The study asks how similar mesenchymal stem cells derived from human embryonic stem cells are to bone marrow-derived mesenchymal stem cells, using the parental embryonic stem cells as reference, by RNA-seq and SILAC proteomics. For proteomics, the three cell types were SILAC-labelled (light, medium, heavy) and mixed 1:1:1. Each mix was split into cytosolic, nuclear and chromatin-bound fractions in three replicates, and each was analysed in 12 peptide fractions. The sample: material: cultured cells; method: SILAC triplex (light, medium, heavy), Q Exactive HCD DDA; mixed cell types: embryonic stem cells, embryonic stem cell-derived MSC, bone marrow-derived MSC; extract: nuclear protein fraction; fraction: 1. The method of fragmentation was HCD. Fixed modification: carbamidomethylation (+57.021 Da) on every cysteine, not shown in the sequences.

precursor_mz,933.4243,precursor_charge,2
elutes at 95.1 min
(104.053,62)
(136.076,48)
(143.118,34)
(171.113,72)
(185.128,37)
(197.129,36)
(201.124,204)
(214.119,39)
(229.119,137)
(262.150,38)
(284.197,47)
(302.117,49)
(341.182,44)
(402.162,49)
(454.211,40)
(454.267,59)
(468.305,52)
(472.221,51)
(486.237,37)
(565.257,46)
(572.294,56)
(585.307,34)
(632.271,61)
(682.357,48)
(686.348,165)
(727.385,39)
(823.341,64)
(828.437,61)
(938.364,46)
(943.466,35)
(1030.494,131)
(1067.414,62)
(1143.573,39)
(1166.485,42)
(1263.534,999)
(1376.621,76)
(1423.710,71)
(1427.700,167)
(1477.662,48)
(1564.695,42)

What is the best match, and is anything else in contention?
VAMSTLPVEDEESSESR - confident

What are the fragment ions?
104.053 is M immonium, 143.118 is a2, 171.113 is b2, 197.129 is internal-PV, 201.124 is internal-VE-CO, 229.119 is internal-VE, 262.150 is y2, 472.221 is b5-H2O, 565.257 is y5, 585.307 is b6-H2O, 632.271 is y11(2+), 682.357 is b7-H2O, 823.341 is y7, 938.364 is y8, 1067.414 is y9, 1166.485 is y10, 1263.534 is y11, 1376.621 is y12, 1477.662 is y13, 1564.695 is y14

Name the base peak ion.
m/z 1263.534 represents y11, namely the last 11 residues (PVEDEESSESR), charge 1+.